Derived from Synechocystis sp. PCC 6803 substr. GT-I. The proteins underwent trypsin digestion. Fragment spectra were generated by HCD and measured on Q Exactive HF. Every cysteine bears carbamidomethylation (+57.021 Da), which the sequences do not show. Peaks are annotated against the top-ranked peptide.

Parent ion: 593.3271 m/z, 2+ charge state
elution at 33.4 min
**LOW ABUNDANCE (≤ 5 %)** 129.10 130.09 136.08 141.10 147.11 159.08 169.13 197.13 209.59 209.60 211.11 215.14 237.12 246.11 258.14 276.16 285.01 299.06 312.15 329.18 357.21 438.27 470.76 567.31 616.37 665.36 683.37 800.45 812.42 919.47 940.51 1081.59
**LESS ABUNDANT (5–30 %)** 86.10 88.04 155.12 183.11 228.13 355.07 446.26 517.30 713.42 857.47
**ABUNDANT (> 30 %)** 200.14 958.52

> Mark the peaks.
147.11 [y1 +K], 276.16 [y2 +E], 446.26 [y4 +GL], 517.30 [y5 +A], 616.37 [y6 +V], 713.42 [y7 +P], 357.21 [y7^2], 800.45 [y8 +S], 857.47 [y9 +G], 958.52 [y10 +T], 228.13 [b2 +NI], 329.18 [b3 +T], 129.10 [y1-H2O], 130.09 [y1-NH3], 258.14 [y2-H2O], 940.51 [y10-H2O], 470.76 [y10-H2O^2], 211.11 [b2-NH3], 312.15 [b3-NH3], 200.14 [a2], 159.08 [int TG], 169.13 [int PV-CO], 197.13 [int PV], 215.14 [int IT], 246.11 [int TGS], 438.27 [int PVAGL], 567.31 [int PVAGLE], 86.10 [imm(L/I)]

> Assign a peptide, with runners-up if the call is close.
NITGSPVAGLEK, 99%